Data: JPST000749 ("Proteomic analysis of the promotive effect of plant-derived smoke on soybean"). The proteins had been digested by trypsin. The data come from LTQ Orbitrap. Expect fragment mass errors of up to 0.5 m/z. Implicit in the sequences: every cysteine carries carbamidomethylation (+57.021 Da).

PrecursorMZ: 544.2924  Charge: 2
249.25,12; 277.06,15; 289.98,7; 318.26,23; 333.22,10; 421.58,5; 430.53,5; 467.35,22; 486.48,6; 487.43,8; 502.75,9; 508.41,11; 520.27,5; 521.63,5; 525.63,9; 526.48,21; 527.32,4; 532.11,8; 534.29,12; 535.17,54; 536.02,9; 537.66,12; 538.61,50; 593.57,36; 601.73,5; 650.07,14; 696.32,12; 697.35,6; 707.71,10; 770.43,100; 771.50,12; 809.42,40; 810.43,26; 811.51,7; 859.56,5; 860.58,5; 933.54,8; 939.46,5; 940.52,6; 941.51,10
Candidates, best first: {"GPYPADQVLK": 0.50, "GPYPADQVIK": 0.50}
The sequence fits with Ile and with Leu.
Annotated peaks (top candidate):
487.43: y4
770.43: y7
933.54: y8
467.35: y8(2+)
318.26: b3
486.48: b5
941.51: b9
535.17: p-H2O(2+)
771.50: y7 M+1